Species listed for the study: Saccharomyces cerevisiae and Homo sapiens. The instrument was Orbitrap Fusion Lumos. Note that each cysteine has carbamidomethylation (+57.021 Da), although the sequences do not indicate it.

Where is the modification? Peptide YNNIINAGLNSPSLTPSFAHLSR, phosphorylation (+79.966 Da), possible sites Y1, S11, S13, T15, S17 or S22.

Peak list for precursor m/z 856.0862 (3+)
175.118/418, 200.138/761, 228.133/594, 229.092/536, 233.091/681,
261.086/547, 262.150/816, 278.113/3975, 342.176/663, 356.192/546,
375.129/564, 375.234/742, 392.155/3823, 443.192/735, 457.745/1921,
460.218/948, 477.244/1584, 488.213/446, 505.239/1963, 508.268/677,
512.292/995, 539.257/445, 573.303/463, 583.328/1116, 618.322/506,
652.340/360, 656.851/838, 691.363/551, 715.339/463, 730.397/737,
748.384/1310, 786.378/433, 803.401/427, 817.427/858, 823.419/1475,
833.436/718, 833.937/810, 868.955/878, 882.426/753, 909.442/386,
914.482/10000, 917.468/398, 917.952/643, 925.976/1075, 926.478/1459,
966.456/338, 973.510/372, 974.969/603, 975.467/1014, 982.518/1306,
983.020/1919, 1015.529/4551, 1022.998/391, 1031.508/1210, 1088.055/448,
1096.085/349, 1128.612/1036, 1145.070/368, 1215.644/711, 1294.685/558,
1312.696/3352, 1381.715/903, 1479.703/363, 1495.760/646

Evidence: y(12)++ at 656.851, y(11) at 1215.644 and y(12) at 1312.696. Fits S11. Does not fit S13. The signal assigned to y(9) at 1015.529, y(10) at 1128.612 and y(12) at 1312.696 is compatible with S11 and not with T15. Fits S11, not S17: y(8) at 914.482, y(9) at 1015.529 and y(12) at 1312.696. YNNIINAGLNS(+79.97)PSLTPSFAHLSR, modified at S11.

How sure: secure, 99%
Interpreted peaks:
175.118  y(1)
262.150  y(2)
375.234  y(3)
512.292  y(4)
583.328  y(5)
730.397  y(6)
817.427  y(7)
914.482  y(8)
457.745  y(8)++
1015.529  y(9)
508.268  y(9)++
1128.612  y(10)
1215.644  y(11)
1312.696  y(12)
656.851  y(12)++
1479.703  y(13)
882.426  y(16)++
974.969  y(18)++
1031.508  y(19)++
1088.055  y(20)++
1145.070  y(21)++
278.113  b(2)
392.155  b(3)
505.239  b(4)
618.322  b(5)
803.401  b(7)
973.510  b(9)
1294.685  y(12)-H2O
1381.715  y(13)-H3PO4
691.363  y(13)-H3PO4++
1495.760  y(14)-H3PO4
748.384  y(14)-H3PO4++
833.436  y(16)-H3PO4++
868.955  y(17)-H3PO4++
925.976  y(18)-H3PO4++
966.456  y(18)-NH3++
982.518  y(19)-H3PO4++
1022.998  y(19)-NH3++
1096.085  y(21)-H3PO4++
261.086  b(2)-NH3
375.129  b(3)-NH3
488.213  b(4)-NH3
715.339  b(6)-NH3
786.378  b(7)-NH3
477.244  a(4)
823.419  parent-H3PO4+++
200.138  internal NI-CO
228.133  internal NI
229.092  internal NN
342.176  internal NNI
356.192  internal INAG
833.937  y(16)-H3PO4++ iso1
926.478  y(18)-H3PO4++ iso1
975.467  y(18)++ iso1
983.020  y(19)-H3PO4++ iso1